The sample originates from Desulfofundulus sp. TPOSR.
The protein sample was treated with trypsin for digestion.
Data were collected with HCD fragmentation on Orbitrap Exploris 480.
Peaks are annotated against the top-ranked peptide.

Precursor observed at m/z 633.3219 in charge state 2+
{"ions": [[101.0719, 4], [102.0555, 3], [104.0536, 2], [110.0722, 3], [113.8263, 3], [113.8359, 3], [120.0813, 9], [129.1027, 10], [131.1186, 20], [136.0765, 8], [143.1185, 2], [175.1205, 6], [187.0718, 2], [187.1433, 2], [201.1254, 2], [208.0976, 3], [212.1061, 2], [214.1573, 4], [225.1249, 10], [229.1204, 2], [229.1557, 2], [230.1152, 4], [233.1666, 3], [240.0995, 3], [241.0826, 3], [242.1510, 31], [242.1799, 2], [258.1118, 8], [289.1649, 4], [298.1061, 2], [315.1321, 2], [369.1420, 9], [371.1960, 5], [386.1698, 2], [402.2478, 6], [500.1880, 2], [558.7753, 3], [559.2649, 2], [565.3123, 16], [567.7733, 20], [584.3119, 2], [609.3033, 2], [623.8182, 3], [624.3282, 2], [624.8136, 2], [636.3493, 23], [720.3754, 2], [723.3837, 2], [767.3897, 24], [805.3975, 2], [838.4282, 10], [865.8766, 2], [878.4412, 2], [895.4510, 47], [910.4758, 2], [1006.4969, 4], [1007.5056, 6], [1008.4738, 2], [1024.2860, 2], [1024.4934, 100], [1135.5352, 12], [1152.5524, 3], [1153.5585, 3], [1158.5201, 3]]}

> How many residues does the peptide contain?
11 residues in total.

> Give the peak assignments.
y1 +R 175.1205, y2 +N 289.1649, y3 +L 402.2478, y4 +Y 565.3123, y5 +A 636.3493, y6 +M 767.3897, y7 +A 838.4282, y8 +G 895.4510, y9 +E 1024.4934, y10 +Q 1152.5524, b2 +IQ 242.1510, b3 +E 371.1960, y10-NH3 1135.5352, y10-H2O++ 567.7733, b2-NH3 225.1249, a2 214.1573, parent-NH3++ 624.8136, EG internal 187.0718, QE-CO internal 230.1152, QE-H2O internal 240.0995, QE internal 258.1118, QEG internal 315.1321, QEGA internal 386.1698, imm(Q) 101.0719, imm(E) 102.0555, imm(M) 104.0536, imm(Y) 136.0765, y10 13C 1153.5585

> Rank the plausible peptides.
1) IQEGAMAYLNR - 99%

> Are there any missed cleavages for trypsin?
Zero.

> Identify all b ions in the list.
b2 and b3.

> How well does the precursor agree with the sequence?
Computed m/z 633.3190, giving +4.6 ppm error.